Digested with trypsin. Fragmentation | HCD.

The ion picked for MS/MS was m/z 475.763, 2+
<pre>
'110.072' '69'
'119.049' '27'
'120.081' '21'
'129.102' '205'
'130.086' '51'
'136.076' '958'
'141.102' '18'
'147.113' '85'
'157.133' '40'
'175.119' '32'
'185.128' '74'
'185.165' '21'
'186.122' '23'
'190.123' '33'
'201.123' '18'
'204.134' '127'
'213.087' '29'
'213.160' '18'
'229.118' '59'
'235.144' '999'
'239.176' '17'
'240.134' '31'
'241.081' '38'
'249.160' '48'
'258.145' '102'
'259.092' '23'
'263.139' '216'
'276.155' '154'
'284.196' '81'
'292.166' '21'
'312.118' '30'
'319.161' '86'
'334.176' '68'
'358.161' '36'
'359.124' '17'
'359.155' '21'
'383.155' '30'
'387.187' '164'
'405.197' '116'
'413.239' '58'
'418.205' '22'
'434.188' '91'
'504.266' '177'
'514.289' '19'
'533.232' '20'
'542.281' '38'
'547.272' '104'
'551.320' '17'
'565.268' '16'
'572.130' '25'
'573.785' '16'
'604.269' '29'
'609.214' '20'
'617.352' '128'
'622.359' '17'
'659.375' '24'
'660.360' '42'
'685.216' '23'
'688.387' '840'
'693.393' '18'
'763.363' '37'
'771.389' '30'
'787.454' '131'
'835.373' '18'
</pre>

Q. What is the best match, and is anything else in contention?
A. YVALVQ(deam)EK [0.98]

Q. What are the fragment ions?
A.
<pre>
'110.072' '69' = n/a
'119.049' '27' = n/a
'120.081' '21' = n/a
'129.102' '205' = y1-H2O
'130.086' '51' = y1-NH3
'136.076' '958' = immonium Y
'141.102' '18' = n/a
'147.113' '85' = y1
'157.133' '40' = int(AL-CO)
'175.119' '32' = n/a
'185.128' '74' = int(AL)
'185.165' '21' = int(LV-CO)
'186.122' '23' = n/a
'190.123' '33' = n/a
'201.123' '18' = int(VQ(deam)-CO)
'204.134' '127' = n/a
'213.087' '29' = n/a
'213.160' '18' = int(LV)
'229.118' '59' = int(VQ(deam))
'235.144' '999' = a2
'239.176' '17' = n/a
'240.134' '31' = n/a
'241.081' '38' = int(Q(deam)E-H2O)
'249.160' '48' = n/a
'258.145' '102' = y2-H2O
'259.092' '23' = int(Q(deam)E)
'263.139' '216' = b2
'276.155' '154' = y2
'284.196' '81' = int(VAL)
'292.166' '21' = n/a
'312.118' '30' = n/a
'319.161' '86' = n/a
'334.176' '68' = b3
'358.161' '36' = int(VQ(deam)E)
'359.124' '17' = n/a
'359.155' '21' = n/a
'383.155' '30' = n/a
'387.187' '164' = y3-H2O
'405.197' '116' = y3
'413.239' '58' = int(ALVQ(deam))
'418.205' '22' = n/a
'434.188' '91' = n/a
'504.266' '177' = y4
'514.289' '19' = n/a
'533.232' '20' = n/a
'542.281' '38' = n/a
'547.272' '104' = n/a
'551.320' '17' = n/a
'565.268' '16' = n/a
'572.130' '25' = n/a
'573.785' '16' = n/a
'604.269' '29' = n/a
'609.214' '20' = n/a
'617.352' '128' = y5
'622.359' '17' = n/a
'659.375' '24' = n/a
'660.360' '42' = n/a
'685.216' '23' = n/a
'688.387' '840' = y6
'693.393' '18' = n/a
'763.363' '37' = n/a
'771.389' '30' = n/a
'787.454' '131' = y7
'835.373' '18' = n/a
</pre>

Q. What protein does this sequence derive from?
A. Coatomer subunit beta (COPB1, P53618), residues 568 to 575; number of other genes with the same peptide: 1.

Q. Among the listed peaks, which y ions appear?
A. y1, y2, y3, y4, y5, y6 and y7.

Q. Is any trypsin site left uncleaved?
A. Missed sites: 0.